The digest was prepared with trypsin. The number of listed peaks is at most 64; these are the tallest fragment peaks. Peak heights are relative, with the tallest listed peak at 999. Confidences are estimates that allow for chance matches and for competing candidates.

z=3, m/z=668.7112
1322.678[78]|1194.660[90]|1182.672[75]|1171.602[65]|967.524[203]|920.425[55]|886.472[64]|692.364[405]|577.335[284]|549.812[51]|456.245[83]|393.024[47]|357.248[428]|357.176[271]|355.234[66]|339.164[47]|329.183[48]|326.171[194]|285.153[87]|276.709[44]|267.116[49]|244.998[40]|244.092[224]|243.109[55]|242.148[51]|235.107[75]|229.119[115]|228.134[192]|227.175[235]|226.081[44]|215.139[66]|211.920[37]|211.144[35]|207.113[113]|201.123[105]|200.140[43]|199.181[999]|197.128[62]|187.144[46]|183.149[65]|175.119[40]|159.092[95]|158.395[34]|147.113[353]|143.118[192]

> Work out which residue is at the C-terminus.
That is lysine (K).

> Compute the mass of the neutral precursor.
Multiplying (m/z − 1.00728) by 3 gives a neutral mass of 2003.112 Da.

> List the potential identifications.
IIQDLVQNIFKN(deam)GYPLK
Confidence: 99%

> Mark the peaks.
147.113 (y_1); 357.248 (y_3); 577.335 (y_5); 692.364 (y_6); 967.524 (y_8); 1194.660 (y_10); 227.175 (b_2); 355.234 (b_3); 199.181 (a_2); 183.149 (internal PL-CO); 200.140 (internal VQ-CO); 201.123 (internal DL-CO); 211.144 (internal PL); 228.134 (internal VQ); 229.119 (internal DL); 242.148 (internal IQ); 243.109 (internal QN); 244.092 (internal QD); 357.176 (internal IQD); 456.245 (internal QDLV)